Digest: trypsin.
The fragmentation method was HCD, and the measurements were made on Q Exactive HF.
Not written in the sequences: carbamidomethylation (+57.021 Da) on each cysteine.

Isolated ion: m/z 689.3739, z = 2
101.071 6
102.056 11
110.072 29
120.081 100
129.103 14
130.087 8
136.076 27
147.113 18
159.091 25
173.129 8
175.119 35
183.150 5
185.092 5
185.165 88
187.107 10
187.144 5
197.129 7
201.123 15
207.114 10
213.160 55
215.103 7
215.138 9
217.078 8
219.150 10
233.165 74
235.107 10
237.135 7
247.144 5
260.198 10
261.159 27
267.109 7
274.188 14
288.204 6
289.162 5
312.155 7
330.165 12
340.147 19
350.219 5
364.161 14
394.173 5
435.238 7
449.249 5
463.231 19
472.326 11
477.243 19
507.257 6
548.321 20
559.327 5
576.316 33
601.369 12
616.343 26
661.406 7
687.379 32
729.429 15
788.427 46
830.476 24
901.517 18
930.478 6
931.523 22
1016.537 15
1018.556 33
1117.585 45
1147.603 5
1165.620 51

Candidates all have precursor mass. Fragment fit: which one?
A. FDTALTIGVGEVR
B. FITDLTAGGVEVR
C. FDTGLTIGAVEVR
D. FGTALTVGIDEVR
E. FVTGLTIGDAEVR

Answer: B

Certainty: secure
Fragment assignments: imm(E) = 102.056, imm(F) = 120.081, y(1) = 175.119, a(2) = 233.165, b(2) = 261.159, y(2) = 274.188, internal ITD-H2O = 312.155, internal ITD = 330.165, y(6) = 616.343, y(7) = 687.379, y(8) = 788.427, y(9) = 901.517, y(10) = 1016.537, y(11) = 1117.585